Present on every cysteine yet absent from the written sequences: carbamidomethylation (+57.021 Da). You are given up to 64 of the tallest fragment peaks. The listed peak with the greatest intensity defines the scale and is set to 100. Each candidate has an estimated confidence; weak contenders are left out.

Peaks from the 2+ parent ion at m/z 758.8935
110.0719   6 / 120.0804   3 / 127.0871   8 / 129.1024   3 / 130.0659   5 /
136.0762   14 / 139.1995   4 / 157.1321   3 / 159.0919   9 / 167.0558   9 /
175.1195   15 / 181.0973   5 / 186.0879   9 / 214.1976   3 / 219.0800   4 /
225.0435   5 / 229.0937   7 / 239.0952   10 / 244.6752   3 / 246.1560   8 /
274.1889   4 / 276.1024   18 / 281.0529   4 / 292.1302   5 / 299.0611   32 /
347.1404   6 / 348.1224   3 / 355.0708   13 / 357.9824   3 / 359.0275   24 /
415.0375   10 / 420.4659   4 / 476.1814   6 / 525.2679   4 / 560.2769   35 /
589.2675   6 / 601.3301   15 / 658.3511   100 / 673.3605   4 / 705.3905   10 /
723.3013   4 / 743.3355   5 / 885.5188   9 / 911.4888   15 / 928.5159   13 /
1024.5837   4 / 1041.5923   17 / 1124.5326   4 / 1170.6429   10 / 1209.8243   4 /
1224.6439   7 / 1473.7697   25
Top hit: GAM(ox)AELK(carb)VGPTEVR, probability 90%
Theoretical neutral mass: 1515.7715 Da
Share of listed intensity explained: 45%
Cleavages seen: 8 of 13
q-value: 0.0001
Neutral mass: 1515.772 Da
Order taken from the database: G1-M3, K7-V8, P10-E12
Identified fragments: 175.12 y1, 219.08 internal-AM(ox), 274.19 y2, 276.10 b3, 347.14 b4, 348.12 internal-M(ox)AE, 476.18 b5, 525.27 b6-CH4SO, 589.27 b6, 601.33 y5, 658.35 y6, 743.34 b7-NH3, 911.49 y8-NH3, 928.52 y8, 1024.58 y9-NH3, 1041.59 y9, 1170.64 y10, 1224.64 y11-NH3

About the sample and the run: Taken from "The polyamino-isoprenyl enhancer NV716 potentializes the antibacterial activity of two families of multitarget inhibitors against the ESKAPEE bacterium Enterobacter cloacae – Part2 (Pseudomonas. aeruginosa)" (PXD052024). Taxonomy: Pseudomonas aeruginosa BWHPSA046. Recorded for this sample: strain: PAO1; material: total cell lysate; extract: streptavidin enrichment of desthiobiotin-clicked proteins. Proteins were subjected to digestion with trypsin. Run on Q Exactive Plus. Processing: isotope clusters collapsed and converted to charge 1; other peaks left as measured.